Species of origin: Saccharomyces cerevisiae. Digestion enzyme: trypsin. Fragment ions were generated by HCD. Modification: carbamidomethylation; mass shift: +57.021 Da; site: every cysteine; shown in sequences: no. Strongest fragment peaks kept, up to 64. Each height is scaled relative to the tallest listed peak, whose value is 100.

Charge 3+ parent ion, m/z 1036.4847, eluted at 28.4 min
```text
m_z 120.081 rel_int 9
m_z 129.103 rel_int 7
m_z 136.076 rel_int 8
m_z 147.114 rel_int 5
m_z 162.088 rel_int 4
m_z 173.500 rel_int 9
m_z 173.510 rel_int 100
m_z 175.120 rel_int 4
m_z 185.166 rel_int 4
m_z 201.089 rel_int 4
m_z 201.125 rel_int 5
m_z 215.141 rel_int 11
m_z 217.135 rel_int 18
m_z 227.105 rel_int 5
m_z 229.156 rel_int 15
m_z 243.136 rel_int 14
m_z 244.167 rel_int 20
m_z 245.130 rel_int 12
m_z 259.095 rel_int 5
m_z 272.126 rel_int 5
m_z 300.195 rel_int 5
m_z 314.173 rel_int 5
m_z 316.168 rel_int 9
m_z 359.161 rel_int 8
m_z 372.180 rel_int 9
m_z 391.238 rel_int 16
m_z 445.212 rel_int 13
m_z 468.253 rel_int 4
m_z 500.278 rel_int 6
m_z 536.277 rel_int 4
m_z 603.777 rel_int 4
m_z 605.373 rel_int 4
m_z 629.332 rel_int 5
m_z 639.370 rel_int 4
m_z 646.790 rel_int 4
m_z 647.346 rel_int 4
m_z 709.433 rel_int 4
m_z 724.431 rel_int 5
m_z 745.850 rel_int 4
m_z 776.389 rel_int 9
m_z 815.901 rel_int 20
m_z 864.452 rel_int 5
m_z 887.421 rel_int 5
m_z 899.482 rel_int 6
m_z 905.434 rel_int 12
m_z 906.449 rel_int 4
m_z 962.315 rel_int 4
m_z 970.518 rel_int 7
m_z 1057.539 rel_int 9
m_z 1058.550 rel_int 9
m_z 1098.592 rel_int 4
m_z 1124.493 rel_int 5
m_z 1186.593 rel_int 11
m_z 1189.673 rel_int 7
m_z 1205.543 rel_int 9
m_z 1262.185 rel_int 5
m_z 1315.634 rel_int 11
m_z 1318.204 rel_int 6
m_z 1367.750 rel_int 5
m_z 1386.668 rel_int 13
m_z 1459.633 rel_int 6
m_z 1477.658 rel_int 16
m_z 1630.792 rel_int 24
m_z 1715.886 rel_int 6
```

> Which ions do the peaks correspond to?
y1 +K: 147.114
y2 +P: 244.167
y3 +F: 391.238
y5 +TL: 605.373
y8 +SFM: 970.518
y9 +S: 1057.539
y10 +E: 1186.593
y11 +E: 1315.634
y12 +A: 1386.668
y14 +PF: 1630.792
y14^2: 815.901
b2 +IE: 243.136
b3 +E: 372.180
b5 +FK: 647.346
b6 +E: 776.389
b7 +E: 905.434
b10 +DNA: 1205.543
b11^2 +S: 646.790
b13 +GQ: 1477.658
y1-H2O: 129.103
b5-H2O: 629.332
b7-H2O: 887.421
a2: 215.141
internal AE: 201.089
internal PF-CO: 217.135
internal PF: 245.130
internal EE: 259.095
internal PFA: 316.168
internal PFAE: 445.212
immonium F: 120.081
y9 M+1: 1058.550

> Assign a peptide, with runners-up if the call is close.
IEEFKEEDNASGQPFAEESSFMTLFPK, probability 98%